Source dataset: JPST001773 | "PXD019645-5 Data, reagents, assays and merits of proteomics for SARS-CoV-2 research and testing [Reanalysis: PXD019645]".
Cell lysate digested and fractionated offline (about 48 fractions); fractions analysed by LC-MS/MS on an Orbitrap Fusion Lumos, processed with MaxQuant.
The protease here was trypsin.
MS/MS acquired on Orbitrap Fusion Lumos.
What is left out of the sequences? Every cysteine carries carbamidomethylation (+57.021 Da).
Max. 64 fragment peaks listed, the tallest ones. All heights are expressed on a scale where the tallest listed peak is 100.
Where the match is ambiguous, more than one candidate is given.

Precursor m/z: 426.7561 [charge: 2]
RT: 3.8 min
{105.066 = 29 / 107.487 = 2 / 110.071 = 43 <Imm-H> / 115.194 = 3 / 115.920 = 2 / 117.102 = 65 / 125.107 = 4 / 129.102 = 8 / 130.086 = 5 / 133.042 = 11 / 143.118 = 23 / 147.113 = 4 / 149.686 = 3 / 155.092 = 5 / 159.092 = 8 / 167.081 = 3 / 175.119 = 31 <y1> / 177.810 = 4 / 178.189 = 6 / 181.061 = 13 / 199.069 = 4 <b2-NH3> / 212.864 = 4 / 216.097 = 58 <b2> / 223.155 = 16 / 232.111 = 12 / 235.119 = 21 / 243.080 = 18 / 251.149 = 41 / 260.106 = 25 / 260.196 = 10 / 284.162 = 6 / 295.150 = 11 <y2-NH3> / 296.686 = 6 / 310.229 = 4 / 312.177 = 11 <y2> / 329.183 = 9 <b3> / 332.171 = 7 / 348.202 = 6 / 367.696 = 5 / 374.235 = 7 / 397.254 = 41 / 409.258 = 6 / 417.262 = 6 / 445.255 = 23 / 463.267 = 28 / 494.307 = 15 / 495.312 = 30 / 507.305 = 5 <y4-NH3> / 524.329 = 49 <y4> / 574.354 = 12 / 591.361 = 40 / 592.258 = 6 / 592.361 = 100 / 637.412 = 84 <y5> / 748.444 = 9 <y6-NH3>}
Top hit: SQLVIHR - 0.25 / SQIVLHR - 0.25 / SQLLVHR - 0.25
Observed mass: 851.498 Da